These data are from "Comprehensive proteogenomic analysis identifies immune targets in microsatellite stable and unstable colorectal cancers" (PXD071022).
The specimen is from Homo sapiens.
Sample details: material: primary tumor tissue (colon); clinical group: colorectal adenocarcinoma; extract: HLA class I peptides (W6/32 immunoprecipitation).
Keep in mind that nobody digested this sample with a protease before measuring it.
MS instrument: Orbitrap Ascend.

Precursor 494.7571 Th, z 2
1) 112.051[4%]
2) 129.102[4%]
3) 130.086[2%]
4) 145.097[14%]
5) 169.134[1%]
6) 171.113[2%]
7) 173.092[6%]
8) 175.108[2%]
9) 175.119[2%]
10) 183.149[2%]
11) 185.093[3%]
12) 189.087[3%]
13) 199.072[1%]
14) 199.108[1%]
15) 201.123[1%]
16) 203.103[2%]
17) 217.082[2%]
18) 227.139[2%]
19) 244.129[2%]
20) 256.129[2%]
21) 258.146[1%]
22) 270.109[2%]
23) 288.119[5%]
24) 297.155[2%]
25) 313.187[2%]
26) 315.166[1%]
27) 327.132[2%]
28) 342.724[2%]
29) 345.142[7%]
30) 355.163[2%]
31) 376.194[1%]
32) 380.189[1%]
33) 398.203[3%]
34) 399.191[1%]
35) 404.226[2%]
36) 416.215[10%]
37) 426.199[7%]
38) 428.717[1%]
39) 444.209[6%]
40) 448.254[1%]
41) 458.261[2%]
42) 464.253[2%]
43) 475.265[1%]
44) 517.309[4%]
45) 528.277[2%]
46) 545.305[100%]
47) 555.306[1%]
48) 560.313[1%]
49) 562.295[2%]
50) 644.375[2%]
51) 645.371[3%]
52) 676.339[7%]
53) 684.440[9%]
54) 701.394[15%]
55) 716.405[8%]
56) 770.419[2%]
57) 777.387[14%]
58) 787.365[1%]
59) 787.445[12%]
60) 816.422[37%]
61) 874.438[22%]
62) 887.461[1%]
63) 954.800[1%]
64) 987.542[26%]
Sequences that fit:
#1 TADGVPVSSR - confident
Modified residues: none; Chemical formula: C40H69N13O16; Precursor mass error: +1.1 ppm; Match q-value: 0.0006; Protein: Disco-interacting protein 2 homolog B (DIP2B, Q9P265); Location: 263-272; Residues whose order the peaks leave open: V7-S9
Peak assignments: a2 (145.097); b2 (173.092); y1 (175.119); b3-H2O (270.109); b3 (288.119); b4-H2O (327.132); b4 (345.142); a5 (416.215); b5-H2O (426.199); b5 (444.209); y4 (448.254); y5-NH3 (528.277); y5 (545.305); y6 (644.375); y7 (701.394); y8 (816.422); y9 (887.461)